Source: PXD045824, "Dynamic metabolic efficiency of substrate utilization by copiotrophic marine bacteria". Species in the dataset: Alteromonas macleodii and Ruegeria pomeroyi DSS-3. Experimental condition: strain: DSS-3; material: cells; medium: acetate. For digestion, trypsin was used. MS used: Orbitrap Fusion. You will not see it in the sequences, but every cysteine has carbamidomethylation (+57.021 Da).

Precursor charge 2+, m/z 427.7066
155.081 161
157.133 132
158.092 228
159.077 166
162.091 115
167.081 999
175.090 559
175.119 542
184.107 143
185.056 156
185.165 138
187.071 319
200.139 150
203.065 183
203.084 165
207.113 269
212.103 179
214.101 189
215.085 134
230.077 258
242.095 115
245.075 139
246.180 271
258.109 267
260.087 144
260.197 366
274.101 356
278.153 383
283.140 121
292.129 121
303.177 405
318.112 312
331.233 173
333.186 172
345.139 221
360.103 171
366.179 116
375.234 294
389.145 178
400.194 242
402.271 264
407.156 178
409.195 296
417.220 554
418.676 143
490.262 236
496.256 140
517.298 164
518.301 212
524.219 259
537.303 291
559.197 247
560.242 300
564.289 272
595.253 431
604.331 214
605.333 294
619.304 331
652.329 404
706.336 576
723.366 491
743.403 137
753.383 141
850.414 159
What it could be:
* MADGSFVK [almost certain, 99%]
Formula: C37H59N9O12S | Monoisotopic mass: 853.4004 Da | Source protein: Sulfur oxidation Y protein (soxY, Q5LUQ9) | Location: 117-124 | Protein's organism: Ruegeria pomeroyi | Measured neutral mass: 853.399 Da | Order not fixed by the main ion series: G4-F6, V7-K8
Interpreted peaks: 706.34 (y7-NH3+), 175.09 (a2+), 723.37 (y7+), 652.33 (y6+), 318.11 (b3+), 537.30 (y5+), 246.18 (y2+), 203.08 (b2+)
Probable second peptide in the scan: DNTPGGATFNGAR (3+), giving 175.12 (y1+), 230.08 (b2+), 303.18 (y3+), 417.22 (y4+), 564.29 (y5+), 850.41 (y9+)